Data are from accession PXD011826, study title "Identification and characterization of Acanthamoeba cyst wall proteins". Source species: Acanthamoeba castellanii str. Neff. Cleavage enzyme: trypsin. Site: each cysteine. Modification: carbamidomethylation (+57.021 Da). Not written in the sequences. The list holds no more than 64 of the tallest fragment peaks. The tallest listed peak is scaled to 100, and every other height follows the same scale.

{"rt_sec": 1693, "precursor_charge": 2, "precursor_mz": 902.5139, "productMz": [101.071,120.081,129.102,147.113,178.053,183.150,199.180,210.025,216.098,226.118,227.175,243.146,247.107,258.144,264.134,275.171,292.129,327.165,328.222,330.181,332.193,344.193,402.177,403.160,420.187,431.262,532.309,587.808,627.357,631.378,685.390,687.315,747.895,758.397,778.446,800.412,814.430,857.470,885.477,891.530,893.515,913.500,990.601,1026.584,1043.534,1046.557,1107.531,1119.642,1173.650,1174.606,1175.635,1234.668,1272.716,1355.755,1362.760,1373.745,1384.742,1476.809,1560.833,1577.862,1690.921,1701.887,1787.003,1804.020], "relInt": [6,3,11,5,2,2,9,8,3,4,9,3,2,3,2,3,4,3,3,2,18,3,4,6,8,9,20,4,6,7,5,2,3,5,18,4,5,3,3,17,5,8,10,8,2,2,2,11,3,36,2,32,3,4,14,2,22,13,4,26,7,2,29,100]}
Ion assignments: 147.113 (y1 +K), 275.171 (y2 +Q), 332.193 (y3 +G), 431.262 (y4 +V), 532.309 (y5 +T), 631.378 (y6 +V), 778.446 (y7 +F), 891.530 (y8 +I), 990.601 (y9 +V), 1119.642 (y10 +E), 1234.668 (y11 +D), 1362.760 (y12 +K), 1476.809 (y13 +N), 1577.862 (y14 +T), 227.175 (b2 +LL), 328.222 (b3 +T), 685.390 (b6 +NKD), 814.430 (b7 +E), 913.500 (b8 +V), 1026.584 (b9 +I), 1173.650 (b10 +F), 1272.716 (b11 +V), 129.102 (y1-H2O), 258.144 (y2-NH3), 1560.833 (y14-NH3), 1355.755 (b12-H2O), 199.180 (a2), 893.515 (p-H2O 2+), 1804.020 (p), 216.098 (internal TN), 243.146 (internal NK), 344.193 (internal TNK), 101.071 (imm(Q)), 120.081 (imm(F))
ID: LLTNKDEVIFVTVGQK (99%)
PTMs: none | Chemical formula: C82H138N20O25 | Mass error: -0.5 ppm | Share of listed intensity explained: 69% | Bond coverage: 14 of 15 | Species: Acanthamoeba castellanii